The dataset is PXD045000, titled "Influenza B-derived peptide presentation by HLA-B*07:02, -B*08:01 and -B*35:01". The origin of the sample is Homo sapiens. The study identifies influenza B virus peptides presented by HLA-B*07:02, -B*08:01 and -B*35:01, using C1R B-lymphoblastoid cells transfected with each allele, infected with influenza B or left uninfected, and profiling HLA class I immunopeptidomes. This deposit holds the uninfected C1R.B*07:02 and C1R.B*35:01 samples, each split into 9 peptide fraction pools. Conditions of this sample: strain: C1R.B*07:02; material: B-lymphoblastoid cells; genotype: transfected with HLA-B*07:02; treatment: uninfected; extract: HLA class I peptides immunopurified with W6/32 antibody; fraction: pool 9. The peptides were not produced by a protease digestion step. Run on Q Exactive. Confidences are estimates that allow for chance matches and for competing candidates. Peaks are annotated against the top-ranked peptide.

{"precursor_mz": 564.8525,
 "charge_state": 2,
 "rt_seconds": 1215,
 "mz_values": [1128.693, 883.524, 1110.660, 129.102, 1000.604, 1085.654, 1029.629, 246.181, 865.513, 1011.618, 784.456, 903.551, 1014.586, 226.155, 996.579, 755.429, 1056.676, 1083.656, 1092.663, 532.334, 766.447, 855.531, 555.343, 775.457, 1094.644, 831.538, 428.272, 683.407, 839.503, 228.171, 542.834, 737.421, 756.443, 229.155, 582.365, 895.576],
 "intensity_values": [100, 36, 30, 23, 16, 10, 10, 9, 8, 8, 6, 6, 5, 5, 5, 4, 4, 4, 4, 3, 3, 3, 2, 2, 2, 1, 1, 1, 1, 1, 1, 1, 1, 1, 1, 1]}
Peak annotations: 246.181 (y(2)), 775.457 (y(7)), 903.551 (y(8)), 1000.604 (y(9)), 226.155 (b(2)), 582.365 (b(5)), 683.407 (b(6)), 784.456 (b(7)), 883.524 (b(8)), 1011.618 (b(9)), 228.171 (y(2)-H2O), 229.155 (y(2)-NH3), 766.447 (b(7)-H2O), 865.513 (b(8)-H2O), 855.531 (a(8)), 1128.693 (precursor)
First choice: KPKEVTTVKV
Estimated confidence: 99%
Molecular formula: C51H93N13O15
Calculated mass: 1127.6914 Da
Precursor mass error: -0.9 ppm
Bonds covered: 8 of 9
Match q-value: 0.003
Neutral mass: 1127.690 Da
Stretches of unproven order: E4-V5